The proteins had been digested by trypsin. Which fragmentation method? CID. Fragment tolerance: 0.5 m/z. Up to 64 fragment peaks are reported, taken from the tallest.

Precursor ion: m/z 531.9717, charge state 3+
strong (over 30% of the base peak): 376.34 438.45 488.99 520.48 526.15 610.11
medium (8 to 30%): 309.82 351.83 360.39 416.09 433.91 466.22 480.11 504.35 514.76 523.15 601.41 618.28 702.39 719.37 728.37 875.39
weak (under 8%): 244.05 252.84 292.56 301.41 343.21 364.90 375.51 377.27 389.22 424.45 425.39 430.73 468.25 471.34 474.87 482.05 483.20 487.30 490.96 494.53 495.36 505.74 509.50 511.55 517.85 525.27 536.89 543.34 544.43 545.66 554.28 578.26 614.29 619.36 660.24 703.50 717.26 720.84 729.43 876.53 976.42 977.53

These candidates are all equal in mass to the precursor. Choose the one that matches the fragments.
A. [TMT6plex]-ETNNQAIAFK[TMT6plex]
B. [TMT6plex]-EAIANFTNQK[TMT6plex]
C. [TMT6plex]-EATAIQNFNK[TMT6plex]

Which one? B, [TMT6plex]-EAIANFTNQK[TMT6plex].

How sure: secure
Peak assignments: b7++ (488.99); b6++ (438.45); y1 (376.34); b9++ (610.11); b5 (728.37); y3 (618.28); y2 (504.35); y4 (719.37); y4++ (360.39); b6 (875.39); y5++ (433.91); y3++ (309.82); y4-NH3 (702.39); b4 (614.29); b3 (543.34); y1 isotope (377.27); y3 isotope (619.36); b5 isotope (729.43); b6 isotope (876.53); b7 (976.42); y2-NH3 (487.30); b7 isotope (977.53); y4-NH3 isotope (703.50); b3-H2O (525.27)